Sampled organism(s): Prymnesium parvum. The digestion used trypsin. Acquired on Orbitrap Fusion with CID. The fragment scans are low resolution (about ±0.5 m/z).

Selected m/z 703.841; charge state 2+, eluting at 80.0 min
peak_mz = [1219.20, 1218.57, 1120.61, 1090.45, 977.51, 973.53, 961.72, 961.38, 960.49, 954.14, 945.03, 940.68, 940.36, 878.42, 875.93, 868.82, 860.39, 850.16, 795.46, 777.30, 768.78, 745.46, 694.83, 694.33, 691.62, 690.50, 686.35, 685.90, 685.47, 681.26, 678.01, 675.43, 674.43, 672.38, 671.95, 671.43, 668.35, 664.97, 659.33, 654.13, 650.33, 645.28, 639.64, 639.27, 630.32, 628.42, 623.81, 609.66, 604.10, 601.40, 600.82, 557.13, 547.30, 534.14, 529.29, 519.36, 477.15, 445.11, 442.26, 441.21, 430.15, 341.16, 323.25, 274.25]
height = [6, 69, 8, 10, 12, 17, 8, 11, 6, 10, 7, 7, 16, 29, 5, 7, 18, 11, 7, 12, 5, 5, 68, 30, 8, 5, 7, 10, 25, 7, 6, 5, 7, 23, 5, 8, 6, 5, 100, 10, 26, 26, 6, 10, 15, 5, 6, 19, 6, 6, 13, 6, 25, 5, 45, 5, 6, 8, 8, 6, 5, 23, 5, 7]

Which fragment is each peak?
y5 at 529.29; y6 at 630.32; y7 at 745.46; y9 at 973.53; y10 at 1120.61; b6 at 547.30; b8 at 777.30; b9 at 878.42; b11 at 1090.45; b12 at 1218.57; b13++ at 659.33; a6 at 519.36; y8 or b9-H2O at 860.39; parent-H2O++ at 694.83

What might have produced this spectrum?
GAASFLDDTPDKVA - confident

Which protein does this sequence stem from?
Plant heme peroxidase family profile domain-containing protein (AB1Y20_004497, A0AB34IWK7), residues 366 to 379.

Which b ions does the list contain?
b6, b8, b9, b11, b12 and b13.